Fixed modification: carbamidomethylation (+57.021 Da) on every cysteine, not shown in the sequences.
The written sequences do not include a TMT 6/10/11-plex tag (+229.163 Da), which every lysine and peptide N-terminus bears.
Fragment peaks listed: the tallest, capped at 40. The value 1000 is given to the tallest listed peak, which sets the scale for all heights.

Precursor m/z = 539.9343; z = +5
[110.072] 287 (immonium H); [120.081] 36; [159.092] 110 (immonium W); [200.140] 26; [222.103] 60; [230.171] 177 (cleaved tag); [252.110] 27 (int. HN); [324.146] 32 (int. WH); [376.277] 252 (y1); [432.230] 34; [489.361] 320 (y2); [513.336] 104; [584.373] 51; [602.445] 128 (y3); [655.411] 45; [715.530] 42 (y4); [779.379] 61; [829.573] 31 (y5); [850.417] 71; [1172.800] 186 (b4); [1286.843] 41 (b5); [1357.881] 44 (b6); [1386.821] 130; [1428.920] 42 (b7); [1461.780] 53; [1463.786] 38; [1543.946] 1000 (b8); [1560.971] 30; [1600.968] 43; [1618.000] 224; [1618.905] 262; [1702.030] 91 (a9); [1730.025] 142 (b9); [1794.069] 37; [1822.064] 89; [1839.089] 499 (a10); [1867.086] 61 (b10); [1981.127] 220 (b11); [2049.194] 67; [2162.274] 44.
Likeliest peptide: KIKDNAADWHNLILK
Confidence: almost certain
Modifications: only the fixed ones
Chemical formula: C113[13C]16H211N27[15N]4O30
Monoisotopic mass: 2694.6356 Da
Mass error: -0.2 ppm
Bond coverage: 11 of 14
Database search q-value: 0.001
Protein: Cyclin-dependent kinase 2-interacting protein (CINP, Q9BW66)
Position in protein: 22-36
Species: Homo sapiens
Precursor neutral mass: 2694.635 Da

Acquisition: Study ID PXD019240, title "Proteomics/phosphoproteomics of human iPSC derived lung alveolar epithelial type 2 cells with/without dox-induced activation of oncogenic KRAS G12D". Species sampled: Homo sapiens. Experimental condition: strain: iPSC line with NKX2-1 GFP and SFTPC tdTomato reporters; material: iPSC-derived alveolar epithelial type 2 cells; genotype: doxycycline-inducible KRAS G12D in AAVS1; extract: whole proteome; tmt mix: doxycycline vs vehicle. Proteins were digested with trypsin. Spectrometer: Q Exactive HF-X. The peak lists were processed by MaxQuant, which moves fragments of known charge to their 1+ m/z.